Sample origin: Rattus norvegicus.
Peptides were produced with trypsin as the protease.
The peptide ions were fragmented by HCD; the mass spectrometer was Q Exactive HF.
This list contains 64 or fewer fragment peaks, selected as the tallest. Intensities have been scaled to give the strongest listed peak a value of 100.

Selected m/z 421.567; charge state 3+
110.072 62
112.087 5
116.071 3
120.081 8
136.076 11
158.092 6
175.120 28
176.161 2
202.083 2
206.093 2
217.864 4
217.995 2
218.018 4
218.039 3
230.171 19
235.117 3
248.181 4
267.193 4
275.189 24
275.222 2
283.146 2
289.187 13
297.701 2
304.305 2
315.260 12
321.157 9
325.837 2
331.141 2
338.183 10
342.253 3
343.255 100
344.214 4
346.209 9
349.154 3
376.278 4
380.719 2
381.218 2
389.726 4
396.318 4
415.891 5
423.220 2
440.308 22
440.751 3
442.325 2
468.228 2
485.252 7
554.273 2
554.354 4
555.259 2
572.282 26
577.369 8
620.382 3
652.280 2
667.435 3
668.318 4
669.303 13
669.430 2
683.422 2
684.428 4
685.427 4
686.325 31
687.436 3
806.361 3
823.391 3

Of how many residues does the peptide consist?
8 residues in total.

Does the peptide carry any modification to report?
Yes, report a TMT 6/10/11-plex tag on the N-terminus.

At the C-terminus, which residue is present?
Arginine, i.e. R.

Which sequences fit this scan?
1) [TMT6plex]-IPHNSFYR | 99%

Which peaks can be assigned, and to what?
175.120 is y1, 338.183 is y2, 485.252 is y3, 572.282 is y4, 686.325 is y5, 823.391 is y6, 343.255 is b1, 440.308 is b2, 577.369 is b3, 289.187 is b3^2, 346.209 is b4^2, 389.726 is b5^2, 158.092 is y1-NH3, 321.157 is y2-NH3, 468.228 is y3-NH3, 554.273 is y4-H2O, 555.259 is y4-NH3, 668.318 is y5-H2O, 669.303 is y5-NH3, 806.361 is y6-NH3, 380.719 is b5-H2O^2, 381.218 is b5-NH3^2, 315.260 is a1, 415.891 is parent-NH3^3, 202.083 is int. NS, 235.117 is int. PH, 331.141 is int. NSF-H2O, 349.154 is int. NSF, 110.072 is imm. H, 112.087 is imm. R-NH3, 120.081 is imm. F, 136.076 is imm. Y, 230.171 is cleaved tag

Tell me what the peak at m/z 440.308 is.
m/z 440.308 is assigned as b2, that is, the first 2 residues (IP), charge 1+.

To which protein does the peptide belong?
Monoacylglycerol lipase ABHD6 (Abhd6, Q5XI64), residues 237 to 244.

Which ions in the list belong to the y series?
y1, y2, y3, y4, y5 and y6.